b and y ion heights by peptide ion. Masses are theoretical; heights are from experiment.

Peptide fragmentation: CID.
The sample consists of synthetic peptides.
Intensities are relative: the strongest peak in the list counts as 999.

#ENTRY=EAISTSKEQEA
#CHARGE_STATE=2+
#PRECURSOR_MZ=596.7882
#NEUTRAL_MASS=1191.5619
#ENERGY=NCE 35
Mz 1063.527 Int 276 (y10)
Mz 992.490 Int 172 (y9)
Mz 974.479 Int 379 (b9)
Mz 879.405 Int 999 (y8)
Mz 846.420 Int 103 (b8)
Mz 792.373 Int 413 (y7)
Mz 717.378 Int 69 (b7)
Mz 691.326 Int 586 (y6)
Mz 604.294 Int 138 (y5)
Mz 589.283 Int 138 (b6)
Mz 552.264 Int 964 (b10 2+)
Mz 532.267 Int 344 (y10 2+)
Mz 502.251 Int 172 (b5)
Mz 496.748 Int 207 (y9 2+)
Mz 487.743 Int 344 (b9 2+)
Mz 476.199 Int 103 (y4)
Mz 440.206 Int 138 (y8 2+)
Mz 401.203 Int 69 (b4)
Mz 359.193 Int 69 (b7 2+)
Mz 347.156 Int 69 (y3)
Mz 314.171 Int 241 (b3)
Mz 219.098 Int 34 (y2)
Mz 201.087 Int 276 (b2)

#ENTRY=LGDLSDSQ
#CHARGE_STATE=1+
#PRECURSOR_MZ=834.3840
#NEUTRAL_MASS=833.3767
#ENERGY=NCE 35
Mz 721.300 Int 50 (y7)
Mz 688.315 Int 999 (b7)
Mz 664.278 Int 90 (y6)
Mz 601.283 Int 799 (b6)
Mz 549.251 Int 170 (y5)
Mz 486.256 Int 300 (b5)
Mz 436.167 Int 200 (y4)
Mz 399.224 Int 90 (b4)
Mz 349.135 Int 10 (y3)
Mz 286.140 Int 160 (b3)

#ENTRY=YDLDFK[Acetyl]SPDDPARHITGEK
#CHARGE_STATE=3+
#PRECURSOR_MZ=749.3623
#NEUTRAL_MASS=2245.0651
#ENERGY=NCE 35
Mz 1335.665 Int 10 (y12)
Mz 1238.612 Int 100 (y11)
Mz 1123.494 Int 110 (b9)
Mz 1050.487 Int 230 (b18 2+)
Mz 1042.008 Int 260 (y18 2+)
Mz 1008.559 Int 210 (y9)
Mz 985.966 Int 200 (b17 2+)
Mz 984.495 Int 849 (y17 2+)
Mz 957.455 Int 50 (b16 2+)
Mz 927.953 Int 999 (y16 2+)
Mz 911.506 Int 80 (y8)
Mz 906.931 Int 100 (b15 2+)
Mz 870.439 Int 699 (y15 2+)
Mz 850.389 Int 80 (b14 2+)
Mz 840.469 Int 70 (y7)
Mz 824.383 Int 170 (b6)
Mz 796.905 Int 999 (y14 2+)
Mz 711.852 Int 979 (y13 2+)
Mz 703.809 Int 170 (b12 2+)
Mz 684.367 Int 150 (y6)
Mz 668.291 Int 470 (b11 2+)
Mz 654.277 Int 170 (b5)
Mz 619.764 Int 110 (b10 2+)
Mz 562.251 Int 230 (b9 2+)
Mz 547.309 Int 70 (y5)
Mz 507.209 Int 140 (b4)
Mz 504.737 Int 470 (b8 2+)
Mz 456.211 Int 110 (b7 2+)
Mz 434.225 Int 40 (y4)
Mz 420.738 Int 40 (y7 2+)
Mz 392.182 Int 80 (b3)
Mz 342.687 Int 80 (y6 2+)
Mz 333.177 Int 20 (y3)
Mz 279.098 Int 110 (b2)
Mz 276.155 Int 40 (y2)

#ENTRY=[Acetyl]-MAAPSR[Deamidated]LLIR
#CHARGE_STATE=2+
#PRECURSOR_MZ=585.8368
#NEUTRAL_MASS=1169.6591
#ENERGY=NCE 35
Mz 997.615 Int 70 (y9)
Mz 996.555 Int 120 (b9)
Mz 926.578 Int 90 (y8)
Mz 883.471 Int 210 (b8)
Mz 855.541 Int 999 (y7)
Mz 770.387 Int 90 (b7)
Mz 758.488 Int 20 (y6)
Mz 671.456 Int 20 (y5)
Mz 657.302 Int 20 (b6)
Mz 514.371 Int 60 (y4)
Mz 500.217 Int 20 (b5)
Mz 499.311 Int 240 (y9 2+)
Mz 463.793 Int 340 (y8 2+)
Mz 428.274 Int 470 (y7 2+)
Mz 401.287 Int 70 (y3)
Mz 316.133 Int 360 (b3)
Mz 288.203 Int 230 (y2)
Mz 245.095 Int 280 (b2)
Mz 175.119 Int 40 (y1)

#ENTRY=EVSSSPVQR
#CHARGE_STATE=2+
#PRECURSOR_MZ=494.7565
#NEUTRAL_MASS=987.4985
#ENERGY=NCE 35
Mz 814.394 Int 20 (b8)
Mz 760.395 Int 999 (y7)
Mz 673.363 Int 320 (y6)
Mz 587.267 Int 200 (b6)
Mz 586.331 Int 799 (y5)
Mz 499.299 Int 649 (y4)
Mz 403.182 Int 50 (b4)
Mz 402.246 Int 70 (y3)
Mz 380.701 Int 599 (y7 2+)
Mz 337.185 Int 90 (y6 2+)
Mz 316.150 Int 50 (b3)
Mz 303.178 Int 280 (y2)
Mz 293.669 Int 30 (y5 2+)
Mz 250.153 Int 30 (y4 2+)
Mz 229.118 Int 250 (b2)
Mz 175.119 Int 240 (y1)

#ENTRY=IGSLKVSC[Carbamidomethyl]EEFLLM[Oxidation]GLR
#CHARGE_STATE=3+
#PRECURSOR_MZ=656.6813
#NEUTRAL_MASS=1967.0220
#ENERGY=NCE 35
Mz 1363.693 Int 40 (b12)
Mz 1250.609 Int 80 (b11)
Mz 1123.582 Int 20 (y9)
Mz 1103.540 Int 120 (b10)
Mz 994.539 Int 80 (y8)
Mz 974.498 Int 50 (b9)
Mz 927.976 Int 160 (y16 2+)
Mz 899.466 Int 180 (y15 2+)
Mz 897.462 Int 719 (b16 2+)
Mz 865.496 Int 340 (y7)
Mz 855.950 Int 70 (y14 2+)
Mz 845.455 Int 60 (b8)
Mz 840.920 Int 160 (b15 2+)
Mz 812.410 Int 659 (b14 2+)
Mz 799.407 Int 90 (y13 2+)
Mz 738.892 Int 220 (b13 2+)
Mz 735.360 Int 30 (y12 2+)
Mz 718.428 Int 460 (y6)
Mz 685.424 Int 60 (b7)
Mz 682.350 Int 390 (b12 2+)
Mz 642.310 Int 130 (y10 2+)
Mz 625.808 Int 380 (b11 2+)
Mz 605.344 Int 999 (y5)
Mz 598.392 Int 190 (b6)
Mz 562.294 Int 50 (y9 2+)
Mz 552.274 Int 400 (b10 2+)
Mz 499.324 Int 100 (b5)
Mz 497.773 Int 50 (y8 2+)
Mz 492.260 Int 609 (y4)
Mz 487.752 Int 80 (b9 2+)
Mz 433.252 Int 170 (y7 2+)
Mz 423.231 Int 20 (b8 2+)
Mz 371.229 Int 50 (b4)
Mz 359.718 Int 110 (y6 2+)
Mz 345.224 Int 529 (y3)
Mz 343.216 Int 30 (b7 2+)
Mz 303.176 Int 80 (y5 2+)
Mz 288.203 Int 90 (y2)
Mz 258.145 Int 20 (b3)

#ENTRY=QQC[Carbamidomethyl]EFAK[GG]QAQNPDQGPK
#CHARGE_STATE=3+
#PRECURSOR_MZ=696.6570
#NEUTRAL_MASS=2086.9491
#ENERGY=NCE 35
Mz 1082.522 Int 100 (y10)
Mz 1006.441 Int 20 (b7)
Mz 980.453 Int 10 (y16 2+)
Mz 971.429 Int 40 (b16 2+)
Mz 954.464 Int 330 (y9)
Mz 922.903 Int 20 (b15 2+)
Mz 916.423 Int 190 (y15 2+)
Mz 894.392 Int 30 (b14 2+)
Mz 883.427 Int 420 (y8)
Mz 836.408 Int 190 (y14 2+)
Mz 830.363 Int 40 (b13 2+)
Mz 772.849 Int 150 (b12 2+)
Mz 771.887 Int 270 (y13 2+)
Mz 764.303 Int 130 (b6)
Mz 755.368 Int 729 (y7)
Mz 724.323 Int 40 (b11 2+)
Mz 698.352 Int 10 (y12 2+)
Mz 667.301 Int 90 (b10 2+)
Mz 662.834 Int 300 (y11 2+)
Mz 641.325 Int 999 (y6)
Mz 603.272 Int 50 (b9 2+)
Mz 567.753 Int 20 (b8 2+)
Mz 546.198 Int 20 (b4)
Mz 544.273 Int 50 (y5)
Mz 541.765 Int 130 (y10 2+)
Mz 503.724 Int 30 (b7 2+)
Mz 477.736 Int 70 (y9 2+)
Mz 442.217 Int 250 (y8 2+)
Mz 429.246 Int 260 (y4)
Mz 417.155 Int 10 (b3)
Mz 378.188 Int 30 (y7 2+)
Mz 321.166 Int 60 (y6 2+)
Mz 301.187 Int 100 (y3)
Mz 257.124 Int 20 (b2)
Mz 244.166 Int 30 (y2)

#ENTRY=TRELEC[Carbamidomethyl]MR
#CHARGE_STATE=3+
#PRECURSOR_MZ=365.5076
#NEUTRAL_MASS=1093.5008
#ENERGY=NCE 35
Mz 629.325 Int 110 (b5)
Mz 595.233 Int 110 (y4)
Mz 500.283 Int 270 (b4)
Mz 497.234 Int 30 (y7 2+)
Mz 466.190 Int 999 (y3)
Mz 460.702 Int 30 (b7 2+)
Mz 419.183 Int 20 (y6 2+)
Mz 395.182 Int 170 (b6 2+)
Mz 387.199 Int 130 (b3)
Mz 354.662 Int 130 (y5 2+)
Mz 315.166 Int 939 (b5 2+)
Mz 306.159 Int 410 (y2)
Mz 298.120 Int 70 (y4 2+)
Mz 258.156 Int 60 (b2)
Mz 250.645 Int 80 (b4 2+)
Mz 233.599 Int 230 (y3 2+)
Mz 175.119 Int 140 (y1)
Mz 129.582 Int 30 (b2 2+)

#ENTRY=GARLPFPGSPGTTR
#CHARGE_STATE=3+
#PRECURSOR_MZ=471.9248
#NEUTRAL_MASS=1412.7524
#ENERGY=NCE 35
Mz 883.478 Int 160 (b9)
Mz 796.446 Int 60 (b8)
Mz 772.395 Int 160 (y8)
Mz 675.342 Int 140 (y7)
Mz 643.354 Int 370 (y12 2+)
Mz 642.372 Int 999 (b6)
Mz 618.321 Int 80 (y6)
Mz 569.804 Int 30 (b12 2+)
Mz 531.289 Int 549 (y5)
Mz 519.280 Int 20 (b11 2+)
Mz 495.304 Int 10 (b5)
Mz 490.769 Int 60 (b10 2+)
Mz 460.235 Int 230 (y9 2+)
Mz 442.243 Int 969 (b9 2+)
Mz 434.236 Int 160 (y4)
Mz 398.727 Int 150 (b8 2+)
Mz 398.251 Int 20 (b4)
Mz 386.701 Int 929 (y8 2+)
Mz 377.214 Int 470 (y3)
Mz 370.216 Int 320 (b7 2+)
Mz 321.690 Int 310 (b6 2+)
Mz 309.664 Int 100 (y6 2+)
Mz 266.148 Int 460 (y5 2+)
Mz 248.156 Int 40 (b5 2+)
Mz 175.119 Int 10 (y1)

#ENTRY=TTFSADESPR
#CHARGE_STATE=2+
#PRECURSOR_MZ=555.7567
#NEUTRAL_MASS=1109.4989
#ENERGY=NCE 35
Mz 908.411 Int 999 (y8)
Mz 839.342 Int 40 (b8)
Mz 761.342 Int 639 (y7)
Mz 752.310 Int 70 (b7)
Mz 674.310 Int 350 (y6)
Mz 623.267 Int 80 (b6)
Mz 603.273 Int 460 (y5)
Mz 508.240 Int 100 (b5)
Mz 505.233 Int 70 (y9 2+)
Mz 488.246 Int 190 (y4)
Mz 454.709 Int 669 (y8 2+)
Mz 437.203 Int 110 (b4)
Mz 381.175 Int 20 (y7 2+)
Mz 359.204 Int 220 (y3)
Mz 350.171 Int 40 (b3)
Mz 337.659 Int 10 (y6 2+)
Mz 272.172 Int 110 (y2)
Mz 203.103 Int 190 (b2)
Mz 175.119 Int 70 (y1)

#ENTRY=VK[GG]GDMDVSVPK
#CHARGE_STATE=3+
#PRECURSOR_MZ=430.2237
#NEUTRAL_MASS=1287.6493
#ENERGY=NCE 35
Mz 859.398 Int 20 (b7)
Mz 760.329 Int 500 (b6)
Mz 645.302 Int 150 (b5)
Mz 644.361 Int 140 (y6)
Mz 595.298 Int 40 (y10 2+)
Mz 571.779 Int 20 (b10 2+)
Mz 529.334 Int 340 (y5)
Mz 523.253 Int 100 (b9 2+)
Mz 514.262 Int 220 (b4)
Mz 474.229 Int 170 (y9 2+)
Mz 445.718 Int 20 (y8 2+)
Mz 430.266 Int 10 (y4)
Mz 399.235 Int 40 (b3)
Mz 388.205 Int 60 (y7 2+)
Mz 380.668 Int 529 (b6 2+)
Mz 343.234 Int 230 (y3)
Mz 342.214 Int 60 (b2)
Mz 323.155 Int 160 (b5 2+)
Mz 265.171 Int 200 (y5 2+)
Mz 257.635 Int 10 (b4 2+)
Mz 244.166 Int 999 (y2)
Mz 215.637 Int 120 (y4 2+)
Mz 171.610 Int 10 (b2 2+)
Mz 147.113 Int 50 (y1)

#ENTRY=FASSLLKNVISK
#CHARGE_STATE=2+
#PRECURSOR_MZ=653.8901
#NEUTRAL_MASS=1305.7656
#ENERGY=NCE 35
Mz 1160.667 Int 120 (b11)
Mz 1159.704 Int 20 (y11)
Mz 1088.667 Int 240 (y10)
Mz 1073.635 Int 430 (b10)
Mz 1001.635 Int 140 (y9)
Mz 960.551 Int 250 (b9)
Mz 914.603 Int 200 (y8)
Mz 861.483 Int 60 (b8)
Mz 801.519 Int 689 (y7)
Mz 747.440 Int 50 (b7)
Mz 688.435 Int 529 (y6)
Mz 619.345 Int 100 (b6)
Mz 580.837 Int 340 (b11 2+)
Mz 560.340 Int 370 (y5)
Mz 544.837 Int 999 (y10 2+)
Mz 506.261 Int 110 (b5)
Mz 501.321 Int 200 (y9 2+)
Mz 480.779 Int 30 (b9 2+)
Mz 457.805 Int 60 (y8 2+)
Mz 446.297 Int 60 (y4)
Mz 431.245 Int 20 (b8 2+)
Mz 401.263 Int 80 (y7 2+)
Mz 393.177 Int 20 (b4)
Mz 374.224 Int 20 (b7 2+)
Mz 347.229 Int 130 (y3)
Mz 306.145 Int 50 (b3)
Mz 234.145 Int 240 (y2)
Mz 219.113 Int 80 (b2)